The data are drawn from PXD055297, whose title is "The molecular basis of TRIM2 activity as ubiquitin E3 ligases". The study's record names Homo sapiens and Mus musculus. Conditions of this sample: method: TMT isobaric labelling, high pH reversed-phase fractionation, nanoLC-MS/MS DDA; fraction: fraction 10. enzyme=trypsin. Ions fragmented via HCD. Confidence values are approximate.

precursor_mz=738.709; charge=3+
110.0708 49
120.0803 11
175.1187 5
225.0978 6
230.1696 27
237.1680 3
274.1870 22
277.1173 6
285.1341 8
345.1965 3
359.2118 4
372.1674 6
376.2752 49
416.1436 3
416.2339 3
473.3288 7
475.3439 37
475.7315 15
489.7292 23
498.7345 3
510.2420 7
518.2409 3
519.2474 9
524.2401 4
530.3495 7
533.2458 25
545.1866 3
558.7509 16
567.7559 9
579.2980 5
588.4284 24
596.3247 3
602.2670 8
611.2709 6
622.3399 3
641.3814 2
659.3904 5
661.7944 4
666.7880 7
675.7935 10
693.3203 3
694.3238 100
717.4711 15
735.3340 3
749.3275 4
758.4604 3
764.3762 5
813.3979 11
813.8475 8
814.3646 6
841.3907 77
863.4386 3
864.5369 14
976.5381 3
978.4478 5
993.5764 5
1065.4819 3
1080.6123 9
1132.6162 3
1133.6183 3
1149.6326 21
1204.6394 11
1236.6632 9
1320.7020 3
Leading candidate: (tmt)-EGYDFHSS(-h2o)SEFEIVK(tmt) 0.90
Modifications: a TMT 6/10/11-plex tag on the N-terminus, dehydration on S8 and a TMT 6/10/11-plex tag on K15; Calculated monoisotopic mass: 2213.1046 Da; Matched intensity: 82%; Backbone bonds with an ion: 14 of 14; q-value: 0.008; Measured neutral mass: 2213.105 Da
Peak assignments:
110.0708  Imm-H
120.0803  Imm-F
225.0978  HS internal
230.1696  cleaved tag
277.1173  EF internal
285.1341  FH internal
359.2118  b1
372.1674  FHS internal
376.2752  y1
416.2339  b2
475.3439  y2
489.7292  b6++
519.2474  EFEI internal
524.2401  b7-H2O++
533.2458  b7++
558.7509  b8-H2O++
567.7559  b8++
579.2980  b3
588.4284  y3
602.2670  b9-H2O++
611.2709  b9++
666.7880  b10-H2O++
675.7935  b10++
694.3238  b4
717.4711  y4
749.3275  b11++
813.3979  a5
813.8475  b12++
841.3907  b5
864.5369  y5
978.4478  b6
993.5764  y6
1065.4819  b7
1080.6123  y7
1132.6162  y8-NH3
1133.6183  y8-NH3 M+1
1149.6326  y8
1236.6632  y9